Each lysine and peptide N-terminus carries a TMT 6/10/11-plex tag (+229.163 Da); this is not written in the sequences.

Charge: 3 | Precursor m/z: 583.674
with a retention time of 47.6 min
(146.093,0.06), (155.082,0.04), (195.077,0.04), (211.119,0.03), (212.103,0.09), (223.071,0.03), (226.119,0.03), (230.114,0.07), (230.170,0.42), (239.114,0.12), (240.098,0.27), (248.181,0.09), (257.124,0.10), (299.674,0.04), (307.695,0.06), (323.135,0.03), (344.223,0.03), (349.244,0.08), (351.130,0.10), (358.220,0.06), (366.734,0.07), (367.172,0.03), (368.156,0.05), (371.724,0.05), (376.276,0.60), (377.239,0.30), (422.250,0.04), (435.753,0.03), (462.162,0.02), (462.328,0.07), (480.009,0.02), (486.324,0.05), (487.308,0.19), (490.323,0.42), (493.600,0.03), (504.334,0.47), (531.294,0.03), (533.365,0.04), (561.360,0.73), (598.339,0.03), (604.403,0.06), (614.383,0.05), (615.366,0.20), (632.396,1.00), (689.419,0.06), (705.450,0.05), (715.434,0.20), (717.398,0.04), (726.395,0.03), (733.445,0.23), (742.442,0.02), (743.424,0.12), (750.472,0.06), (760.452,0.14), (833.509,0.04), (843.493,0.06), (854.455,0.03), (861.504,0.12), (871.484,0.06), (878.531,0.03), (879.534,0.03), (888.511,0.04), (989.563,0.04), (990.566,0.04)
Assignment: FIAATQQQQQK
Assignment confidence: 0.99
Lower-ranked matches: none close
Calculated monoisotopic mass: 1747.9987 Da
Cleavages seen: 9 of 10
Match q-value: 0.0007
Neutral mass: 1748.000 Da
Interpreted peaks:
376.276  y(1)+
504.334  y(2)+
760.452  y(4)+
888.511  y(5)+
377.239  b(1)+
490.323  b(2)+
561.360  b(3)+
632.396  b(4)+
733.445  b(5)+
861.504  b(6)+
989.563  b(7)+
486.324  y(2)-H2O+
487.308  y(2)-NH3+
615.366  y(3)-NH3+
742.442  y(4)-H2O+
743.424  y(4)-NH3+
871.484  y(5)-NH3+
614.383  b(4)-H2O+
715.434  b(5)-H2O+
843.493  b(6)-H2O+
349.244  a(1)+
462.328  a(2)+
533.365  a(3)+
604.403  a(4)+
705.450  a(5)+
833.509  a(6)+
212.103  int. TQ-H2O
230.114  int. TQ
257.124  int. QQ
230.170  whole tag
990.566  b(7)+ isotope

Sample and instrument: The sample analysed here came from Drosophila melanogaster. The sample: run type: fraction series; strain: w1118; material: thorax (skeletal muscle), male; mixed conditions: age 1 week and 8 weeks; fraction: 7. Digestion protease: trypsin. Fragment spectra were generated by HCD and measured on Orbitrap Fusion.